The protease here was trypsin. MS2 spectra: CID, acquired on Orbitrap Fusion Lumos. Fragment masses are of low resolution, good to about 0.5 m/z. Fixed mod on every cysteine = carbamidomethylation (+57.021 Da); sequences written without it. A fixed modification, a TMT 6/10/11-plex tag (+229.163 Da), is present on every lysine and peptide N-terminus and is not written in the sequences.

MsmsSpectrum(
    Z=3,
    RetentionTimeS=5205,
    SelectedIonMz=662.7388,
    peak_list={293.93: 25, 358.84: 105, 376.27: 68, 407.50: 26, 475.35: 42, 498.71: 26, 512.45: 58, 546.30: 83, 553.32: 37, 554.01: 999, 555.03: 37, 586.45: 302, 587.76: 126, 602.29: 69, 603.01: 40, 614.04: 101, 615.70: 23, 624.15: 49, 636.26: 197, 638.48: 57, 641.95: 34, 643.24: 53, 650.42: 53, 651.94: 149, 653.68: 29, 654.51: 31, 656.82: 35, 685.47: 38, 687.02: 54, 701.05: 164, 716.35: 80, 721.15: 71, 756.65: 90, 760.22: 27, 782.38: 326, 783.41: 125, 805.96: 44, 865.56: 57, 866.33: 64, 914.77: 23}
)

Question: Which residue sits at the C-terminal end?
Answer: Lysine (K)

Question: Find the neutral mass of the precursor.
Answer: A neutral mass of 1985.195 Da follows from (m/z − 1.00728) × 3.

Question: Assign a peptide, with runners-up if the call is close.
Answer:
1. KEPPLT[+79.9663]PVPLK	high, 99%

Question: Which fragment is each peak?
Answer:
358.84 b2++
376.27 y1+
512.45 b5++
554.01 b6-H3PO4++
586.45 y3+
587.76 y8++
602.29 b7-H3PO4++
636.26 y9++
685.47 y4+
716.35 b2+
782.38 y5+
783.41 y5+ iso1
805.96 b10++
865.56 y6-H3PO4+

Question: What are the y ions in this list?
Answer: y1, y3, y4, y5, y8 and y9.

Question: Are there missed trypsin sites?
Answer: The count is 1, after K1.

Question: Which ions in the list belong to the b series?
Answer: b2, b5 and b10.

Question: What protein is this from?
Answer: DNA polymerase alpha catalytic subunit (POLA1, P09884), residues 214 to 224.